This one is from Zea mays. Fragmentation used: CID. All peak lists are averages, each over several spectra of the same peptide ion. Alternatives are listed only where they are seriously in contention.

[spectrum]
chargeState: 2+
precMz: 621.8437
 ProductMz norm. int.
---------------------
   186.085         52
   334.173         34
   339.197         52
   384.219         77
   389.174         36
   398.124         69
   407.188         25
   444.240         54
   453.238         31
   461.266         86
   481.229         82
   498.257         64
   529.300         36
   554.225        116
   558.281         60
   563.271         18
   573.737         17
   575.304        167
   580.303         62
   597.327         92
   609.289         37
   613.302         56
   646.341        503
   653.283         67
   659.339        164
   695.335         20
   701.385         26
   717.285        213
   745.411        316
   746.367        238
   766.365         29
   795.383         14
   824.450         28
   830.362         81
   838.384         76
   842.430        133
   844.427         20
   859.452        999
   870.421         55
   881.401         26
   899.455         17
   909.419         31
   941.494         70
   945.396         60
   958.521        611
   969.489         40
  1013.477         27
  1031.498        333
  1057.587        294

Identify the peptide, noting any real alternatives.
GQVVNVANNLSK
Reliability: 99%

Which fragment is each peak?
859.45: y8
958.52: y9
646.34: y6
745.41: y7
1057.59: y10
575.30: y5
842.43: y8-NH3
597.33: b6
461.27: y4
481.23: b5-NH3
384.22: b4
941.49: y9-NH3
498.26: b5
580.30: b6-NH3
558.28: y5-NH3
444.24: y4-NH3
186.09: b2
529.30: y10 2+

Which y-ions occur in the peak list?
y4, y5, y6, y7, y8, y9 and y10.

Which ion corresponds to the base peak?
m/z 859.452 is identified as y8, representing the last 8 residues (NVANNLSK), charge 1+.

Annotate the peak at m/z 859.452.
Assignment for m/z 859.452: y8, i.e. the last 8 residues (NVANNLSK), charge 1+.

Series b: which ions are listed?
b2, b4, b5 and b6.